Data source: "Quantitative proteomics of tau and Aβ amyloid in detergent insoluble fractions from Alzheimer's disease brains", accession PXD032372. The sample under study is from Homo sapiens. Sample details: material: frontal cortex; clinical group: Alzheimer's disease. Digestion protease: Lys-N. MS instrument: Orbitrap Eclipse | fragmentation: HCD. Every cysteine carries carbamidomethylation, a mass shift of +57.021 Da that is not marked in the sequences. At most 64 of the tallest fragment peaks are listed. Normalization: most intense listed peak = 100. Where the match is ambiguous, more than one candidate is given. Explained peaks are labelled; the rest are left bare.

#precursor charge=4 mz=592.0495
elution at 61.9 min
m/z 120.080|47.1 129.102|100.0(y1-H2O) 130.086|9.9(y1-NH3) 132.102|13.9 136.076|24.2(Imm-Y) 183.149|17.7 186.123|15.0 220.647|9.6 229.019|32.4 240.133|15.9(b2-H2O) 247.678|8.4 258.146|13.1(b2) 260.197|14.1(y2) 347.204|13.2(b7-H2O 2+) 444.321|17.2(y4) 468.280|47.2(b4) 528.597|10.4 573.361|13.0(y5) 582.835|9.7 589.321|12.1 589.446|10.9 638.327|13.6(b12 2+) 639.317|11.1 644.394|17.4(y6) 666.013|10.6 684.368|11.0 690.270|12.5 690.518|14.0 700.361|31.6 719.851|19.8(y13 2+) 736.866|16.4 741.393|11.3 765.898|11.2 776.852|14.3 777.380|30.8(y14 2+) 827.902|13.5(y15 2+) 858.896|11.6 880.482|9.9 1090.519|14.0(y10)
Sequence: KEPIVGSTDYGKDEDSAEALLK (confidence 0.90)
PTMs: none; Precursor error: -0.3 ppm; Backbone bonds with an ion: 10 of 21; Source protein: Spectrin alpha chain, non-erythrocytic 1 (SPTAN1, Q13813); Location: 909-930; Species: Homo sapiens; Measured neutral mass: 2364.169 Da